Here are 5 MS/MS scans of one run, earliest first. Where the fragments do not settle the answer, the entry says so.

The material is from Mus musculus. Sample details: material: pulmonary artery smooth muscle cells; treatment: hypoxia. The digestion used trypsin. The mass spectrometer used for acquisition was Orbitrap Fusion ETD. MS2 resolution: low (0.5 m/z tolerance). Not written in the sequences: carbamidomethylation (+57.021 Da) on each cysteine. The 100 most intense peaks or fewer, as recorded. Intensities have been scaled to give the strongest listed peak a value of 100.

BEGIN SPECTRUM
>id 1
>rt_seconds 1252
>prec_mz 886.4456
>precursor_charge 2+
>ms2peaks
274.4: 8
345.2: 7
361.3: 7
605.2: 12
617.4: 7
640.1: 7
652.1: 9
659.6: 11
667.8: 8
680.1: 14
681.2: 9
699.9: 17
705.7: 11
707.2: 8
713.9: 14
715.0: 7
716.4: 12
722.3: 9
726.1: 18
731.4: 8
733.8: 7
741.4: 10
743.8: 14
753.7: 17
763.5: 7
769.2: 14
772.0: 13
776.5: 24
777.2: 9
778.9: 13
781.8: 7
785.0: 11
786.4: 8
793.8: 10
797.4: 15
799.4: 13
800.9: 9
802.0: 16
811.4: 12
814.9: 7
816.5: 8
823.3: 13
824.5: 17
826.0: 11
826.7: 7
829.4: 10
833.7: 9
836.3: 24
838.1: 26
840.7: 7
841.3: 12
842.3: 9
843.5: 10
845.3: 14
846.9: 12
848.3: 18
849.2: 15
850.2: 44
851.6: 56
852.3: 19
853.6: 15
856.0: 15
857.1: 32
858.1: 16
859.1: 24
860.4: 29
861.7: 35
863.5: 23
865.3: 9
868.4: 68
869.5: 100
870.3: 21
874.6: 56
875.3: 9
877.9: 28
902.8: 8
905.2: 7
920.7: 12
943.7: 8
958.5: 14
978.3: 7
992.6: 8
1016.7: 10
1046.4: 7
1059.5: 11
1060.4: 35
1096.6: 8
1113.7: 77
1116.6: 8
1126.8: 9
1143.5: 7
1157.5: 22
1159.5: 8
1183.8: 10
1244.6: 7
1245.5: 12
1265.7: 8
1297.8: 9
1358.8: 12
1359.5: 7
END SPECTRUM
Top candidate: VSVQGGSGPKVEEDEVR
Posterior probability: 90%
Bonds covered: 6 of 16
Fragment ions: 776.5 (y6+) | 1157.5 (y10+) | 680.1 (y13++) | 769.2 (b9+) | 1358.8 (y13+) | 875.3 (y7+) | 1244.6 (y11+)

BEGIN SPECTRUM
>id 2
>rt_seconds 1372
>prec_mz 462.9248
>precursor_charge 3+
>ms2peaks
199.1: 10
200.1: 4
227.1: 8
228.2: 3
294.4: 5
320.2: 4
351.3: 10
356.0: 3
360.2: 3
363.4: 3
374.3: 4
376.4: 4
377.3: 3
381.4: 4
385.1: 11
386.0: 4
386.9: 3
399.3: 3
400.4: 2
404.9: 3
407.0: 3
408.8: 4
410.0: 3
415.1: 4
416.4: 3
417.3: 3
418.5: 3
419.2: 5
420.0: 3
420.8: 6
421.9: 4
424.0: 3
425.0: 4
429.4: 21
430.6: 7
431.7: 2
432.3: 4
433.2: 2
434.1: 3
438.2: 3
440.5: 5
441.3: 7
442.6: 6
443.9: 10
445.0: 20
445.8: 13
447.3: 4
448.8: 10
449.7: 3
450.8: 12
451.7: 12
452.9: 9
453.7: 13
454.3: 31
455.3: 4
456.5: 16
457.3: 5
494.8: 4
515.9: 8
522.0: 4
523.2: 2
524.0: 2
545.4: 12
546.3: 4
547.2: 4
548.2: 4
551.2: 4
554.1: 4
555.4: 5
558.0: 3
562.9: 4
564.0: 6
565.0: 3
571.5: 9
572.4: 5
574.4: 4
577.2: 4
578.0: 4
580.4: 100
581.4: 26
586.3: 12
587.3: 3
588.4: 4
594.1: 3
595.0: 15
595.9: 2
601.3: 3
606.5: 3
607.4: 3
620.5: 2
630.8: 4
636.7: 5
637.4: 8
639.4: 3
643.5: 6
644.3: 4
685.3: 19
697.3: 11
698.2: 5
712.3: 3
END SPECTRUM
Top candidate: QNLESNLTNLIK
Posterior probability: 85%
Bonds covered: 4 of 11
Fragment ions: 451.7 (y8++) | 450.8 (b8++) | 351.3 (y6++) | 588.4 (y5+)

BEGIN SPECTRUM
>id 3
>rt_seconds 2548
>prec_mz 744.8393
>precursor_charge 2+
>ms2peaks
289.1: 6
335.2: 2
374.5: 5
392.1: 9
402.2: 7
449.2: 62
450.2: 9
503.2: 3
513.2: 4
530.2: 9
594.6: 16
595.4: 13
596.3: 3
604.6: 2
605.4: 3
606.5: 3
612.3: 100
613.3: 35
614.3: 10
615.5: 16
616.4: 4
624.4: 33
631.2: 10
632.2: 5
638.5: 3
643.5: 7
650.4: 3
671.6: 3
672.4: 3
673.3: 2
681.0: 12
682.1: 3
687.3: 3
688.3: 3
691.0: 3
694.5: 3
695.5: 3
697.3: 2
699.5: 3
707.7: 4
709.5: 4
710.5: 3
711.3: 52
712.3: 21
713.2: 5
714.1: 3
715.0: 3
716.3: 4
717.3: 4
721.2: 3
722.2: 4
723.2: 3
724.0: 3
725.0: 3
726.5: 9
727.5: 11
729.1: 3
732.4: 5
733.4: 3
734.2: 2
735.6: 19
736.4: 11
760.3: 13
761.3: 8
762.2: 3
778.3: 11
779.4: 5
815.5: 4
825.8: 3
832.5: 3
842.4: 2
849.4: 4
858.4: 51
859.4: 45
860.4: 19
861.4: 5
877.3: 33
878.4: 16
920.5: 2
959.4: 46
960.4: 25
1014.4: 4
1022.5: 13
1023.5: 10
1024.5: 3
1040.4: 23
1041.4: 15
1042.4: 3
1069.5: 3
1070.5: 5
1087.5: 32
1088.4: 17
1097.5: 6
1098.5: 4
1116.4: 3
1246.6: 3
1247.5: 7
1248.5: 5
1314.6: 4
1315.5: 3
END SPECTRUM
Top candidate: NWASGDPATSETPR
Posterior probability: 55%
Alternatives: CKCNGHAARCVR (5%)
The evidence is split between these peptides.
Fragment ions for the leading candidate: 711.3 (b7-NH3+) | 858.4 (y8+) | 712.3 (b7-NH3+ isotope) | 735.6 (precursor-H2O++) | 631.2 (b6+) | 632.2 (b6+ isotope) | 1314.6 (b13+) | 1315.5 (b13+ isotope) | 1116.4 (b11+) | 672.4 (y6-H2O+)

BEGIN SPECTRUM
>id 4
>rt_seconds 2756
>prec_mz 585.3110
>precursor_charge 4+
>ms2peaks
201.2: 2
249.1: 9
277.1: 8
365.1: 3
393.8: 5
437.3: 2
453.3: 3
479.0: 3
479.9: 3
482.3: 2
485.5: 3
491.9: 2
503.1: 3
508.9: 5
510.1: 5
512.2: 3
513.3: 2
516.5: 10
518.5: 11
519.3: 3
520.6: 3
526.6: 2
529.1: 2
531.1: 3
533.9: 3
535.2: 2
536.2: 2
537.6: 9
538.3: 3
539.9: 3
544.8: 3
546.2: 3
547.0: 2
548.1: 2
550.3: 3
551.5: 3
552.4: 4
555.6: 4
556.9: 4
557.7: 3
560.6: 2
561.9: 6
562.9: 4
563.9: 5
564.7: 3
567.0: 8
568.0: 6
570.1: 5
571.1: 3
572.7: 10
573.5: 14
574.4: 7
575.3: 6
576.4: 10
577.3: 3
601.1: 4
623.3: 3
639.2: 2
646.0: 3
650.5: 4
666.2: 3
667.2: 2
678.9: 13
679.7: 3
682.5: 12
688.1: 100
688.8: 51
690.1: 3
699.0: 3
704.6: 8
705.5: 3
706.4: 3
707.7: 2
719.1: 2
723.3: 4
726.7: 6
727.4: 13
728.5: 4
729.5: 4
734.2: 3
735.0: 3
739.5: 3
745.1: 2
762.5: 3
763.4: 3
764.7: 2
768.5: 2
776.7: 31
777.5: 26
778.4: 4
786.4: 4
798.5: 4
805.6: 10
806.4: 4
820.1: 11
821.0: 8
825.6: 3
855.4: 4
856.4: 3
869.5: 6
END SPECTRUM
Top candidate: YIPVQQGPVGVNVTYGGDHIPK
Posterior probability: 90%
Bonds covered: 5 of 21
Fragment ions: 688.1 (y20+++) | 776.7 (y15++) | 678.9 (y13++) | 518.5 (y15+++) | 805.6 (y16++) | 537.6 (y16+++) | 249.1 (a2+) | 277.1 (b2+) | 786.4 (b7+) | 723.3 (y7+)

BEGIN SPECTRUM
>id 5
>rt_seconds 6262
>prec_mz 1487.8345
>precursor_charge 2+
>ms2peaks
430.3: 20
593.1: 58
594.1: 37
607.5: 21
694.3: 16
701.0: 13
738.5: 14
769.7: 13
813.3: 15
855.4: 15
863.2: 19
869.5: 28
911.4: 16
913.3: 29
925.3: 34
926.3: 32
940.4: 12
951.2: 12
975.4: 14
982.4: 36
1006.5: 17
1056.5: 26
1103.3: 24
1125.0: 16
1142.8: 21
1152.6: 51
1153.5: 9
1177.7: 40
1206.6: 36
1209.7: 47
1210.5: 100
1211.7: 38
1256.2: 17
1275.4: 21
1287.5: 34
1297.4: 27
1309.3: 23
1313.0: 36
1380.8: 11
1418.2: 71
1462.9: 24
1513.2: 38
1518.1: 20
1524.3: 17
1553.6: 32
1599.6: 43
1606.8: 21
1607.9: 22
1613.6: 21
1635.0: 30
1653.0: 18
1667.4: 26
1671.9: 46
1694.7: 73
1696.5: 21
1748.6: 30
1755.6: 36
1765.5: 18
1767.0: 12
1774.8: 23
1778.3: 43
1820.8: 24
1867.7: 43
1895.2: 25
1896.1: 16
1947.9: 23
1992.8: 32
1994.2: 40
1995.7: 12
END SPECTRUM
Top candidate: MLDFAIFAVTFLLALVGAVLYLYPASR
Posterior probability: 90%
Bonds covered: 8 of 26
Fragment ions: 593.1 (y5+) | 1152.6 (y10+) | 1209.7 (y11+) | 982.4 (y8+) | 1992.8 (b19+) | 1553.6 (b14+) | 869.5 (y7+) | 1142.8 (y21++) | 430.3 (y4+) | 1153.5 (y10+ isotope)